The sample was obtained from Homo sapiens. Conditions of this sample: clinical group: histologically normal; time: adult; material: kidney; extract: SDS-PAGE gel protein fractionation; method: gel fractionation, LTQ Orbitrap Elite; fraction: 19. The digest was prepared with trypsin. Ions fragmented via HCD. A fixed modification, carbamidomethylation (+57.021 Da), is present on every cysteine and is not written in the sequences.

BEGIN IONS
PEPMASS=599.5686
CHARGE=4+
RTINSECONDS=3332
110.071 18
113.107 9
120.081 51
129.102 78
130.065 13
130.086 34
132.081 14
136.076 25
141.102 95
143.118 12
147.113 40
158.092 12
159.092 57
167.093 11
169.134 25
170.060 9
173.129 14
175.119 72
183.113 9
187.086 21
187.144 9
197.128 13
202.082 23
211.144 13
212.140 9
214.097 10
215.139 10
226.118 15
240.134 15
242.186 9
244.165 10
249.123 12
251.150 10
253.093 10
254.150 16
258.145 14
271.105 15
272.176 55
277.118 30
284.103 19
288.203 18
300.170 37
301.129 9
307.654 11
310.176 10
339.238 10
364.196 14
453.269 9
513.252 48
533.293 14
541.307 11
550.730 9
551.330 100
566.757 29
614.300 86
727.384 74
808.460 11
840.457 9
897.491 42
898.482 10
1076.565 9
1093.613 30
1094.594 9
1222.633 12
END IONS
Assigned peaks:
110.071,Imm-H
158.092,y1-NH3
159.092,Imm-W
175.119,y1
254.150,internal PVG
272.176,a2
300.170,b2
307.654,y5²⁺
364.196,y6²⁺
513.252,y4
614.300,y5
727.384,y6
897.491,y8
1093.613,y10
Call: IWNSSLQTNKEPVGILTSNHR picked at isotope +1
Posterior probability: 0.90
Elemental formula: C104H168N32O33 | Intensity explained: 37% | Bonds covered: 7 of 20 | From protein: Carnitine O-acetyltransferase (CRAT, P43155) | Protein's organism: Homo sapiens | Observed mass: 2394.245 Da (M+1 peak) | Residues the ladder does not order: I1-W2, N3-E11, P12-V13, G14-I15, S18-H20